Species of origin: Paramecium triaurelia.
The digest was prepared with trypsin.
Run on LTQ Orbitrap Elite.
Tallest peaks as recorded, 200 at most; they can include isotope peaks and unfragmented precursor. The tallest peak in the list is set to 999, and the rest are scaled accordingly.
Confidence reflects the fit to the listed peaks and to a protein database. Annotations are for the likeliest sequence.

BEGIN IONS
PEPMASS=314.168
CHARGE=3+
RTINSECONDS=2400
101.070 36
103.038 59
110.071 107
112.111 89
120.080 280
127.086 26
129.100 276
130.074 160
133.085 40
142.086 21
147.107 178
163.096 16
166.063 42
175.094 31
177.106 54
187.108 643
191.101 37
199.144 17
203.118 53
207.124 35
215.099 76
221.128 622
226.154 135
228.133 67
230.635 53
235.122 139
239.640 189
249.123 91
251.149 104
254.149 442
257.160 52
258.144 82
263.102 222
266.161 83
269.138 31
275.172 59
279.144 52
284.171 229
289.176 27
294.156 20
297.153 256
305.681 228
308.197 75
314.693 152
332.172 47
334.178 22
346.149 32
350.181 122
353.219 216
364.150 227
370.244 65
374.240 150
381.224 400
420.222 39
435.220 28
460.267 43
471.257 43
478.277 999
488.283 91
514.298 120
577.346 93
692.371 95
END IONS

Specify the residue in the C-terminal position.
K, lysine.

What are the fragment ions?
110.071 = imm H; 120.080 = imm F; 129.100 = y1-H2O; 221.128 = a2; 239.640 = y4(2+); 249.123 = b2; 263.102 = FD internal; 266.161 = y2-H2O; 284.171 = y2; 289.176 = y5(2+); 332.172 = PPH internal; 364.150 = b3; 381.224 = y3; 420.222 = y7(2+); 460.267 = y4-H2O; 478.277 = y4; 577.346 = y5; 692.371 = y6

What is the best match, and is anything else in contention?
TFDVPPHK
Chance of being right: 0.99

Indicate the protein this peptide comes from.
Beta/gamma crystallin 'Greek key' domain-containing protein (PSON_ATCC_30995.1.T1460083, A0A8S1R7U4, Paramecium sonneborni), residues 441 to 448; the same sequence is also encoded elsewhere (other genes: 3).

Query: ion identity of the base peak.
m/z 478.277 represents y4, namely the last 4 residues (PPHK), charge 1+.

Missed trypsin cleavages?
Missed cleavages: none.